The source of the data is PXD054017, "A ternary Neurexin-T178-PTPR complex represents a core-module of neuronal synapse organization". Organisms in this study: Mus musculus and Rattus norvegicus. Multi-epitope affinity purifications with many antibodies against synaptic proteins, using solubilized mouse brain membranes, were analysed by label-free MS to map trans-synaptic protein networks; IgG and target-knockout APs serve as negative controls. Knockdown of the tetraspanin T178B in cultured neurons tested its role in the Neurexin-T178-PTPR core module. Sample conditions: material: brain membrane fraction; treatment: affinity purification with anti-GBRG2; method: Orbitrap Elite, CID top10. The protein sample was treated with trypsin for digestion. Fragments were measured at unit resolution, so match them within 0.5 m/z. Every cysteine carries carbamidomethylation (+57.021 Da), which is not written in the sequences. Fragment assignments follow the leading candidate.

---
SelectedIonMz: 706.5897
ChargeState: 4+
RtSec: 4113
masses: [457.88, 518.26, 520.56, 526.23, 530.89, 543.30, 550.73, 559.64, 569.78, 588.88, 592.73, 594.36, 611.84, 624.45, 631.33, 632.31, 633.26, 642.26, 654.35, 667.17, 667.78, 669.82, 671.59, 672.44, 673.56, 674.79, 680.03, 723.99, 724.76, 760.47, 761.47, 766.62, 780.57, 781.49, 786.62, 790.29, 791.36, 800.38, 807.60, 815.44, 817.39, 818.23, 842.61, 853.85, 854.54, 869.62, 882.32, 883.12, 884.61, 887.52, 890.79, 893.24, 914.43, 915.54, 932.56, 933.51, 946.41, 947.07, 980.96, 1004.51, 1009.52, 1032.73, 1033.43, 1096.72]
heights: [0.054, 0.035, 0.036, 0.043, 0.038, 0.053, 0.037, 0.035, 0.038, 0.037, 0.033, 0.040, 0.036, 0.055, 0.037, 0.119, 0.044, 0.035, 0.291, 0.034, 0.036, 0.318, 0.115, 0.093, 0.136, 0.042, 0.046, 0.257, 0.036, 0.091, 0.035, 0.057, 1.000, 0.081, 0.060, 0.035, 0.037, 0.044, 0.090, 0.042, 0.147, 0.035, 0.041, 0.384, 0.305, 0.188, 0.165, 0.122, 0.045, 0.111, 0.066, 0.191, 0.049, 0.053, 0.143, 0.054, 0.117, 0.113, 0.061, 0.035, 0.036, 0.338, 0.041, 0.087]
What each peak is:
  518.26 y4
  632.31 y5 +N
  760.47 y7 +AG
  932.56 y9 +S(fo)G
  723.99 b13(2+)
  780.57 b14(2+) +I
  853.85 b15(2+) +F
  882.32 b16(2+) +G
  946.41 b17(2+) +Q
  1032.73 b19(2+) +S(fo)G
  1096.72 b21(2+) +AG
  807.60 b23(3+) +NN
  869.62 b24(3+) +W
  893.24 b25(3+) +A
  914.43 y9-H2O
  669.82 y18(3+) or b18(3+)
  817.39 y8 or b8
  633.26 y5+i
  761.47 y7+i
  933.51 y9+i
Peptide: SGAFGHLFRPDNFIFGQS(fo)GAGNNWAK
Probability: 90%
Modifications: formylation on S18
Elemental formula: C129H179N37O36
Calculated mass: 2822.3313 Da
Precursor error: -0.6 ppm
Share of listed intensity explained: 57%
Bonds covered: 11 of 25
Protein's organism: Mus musculus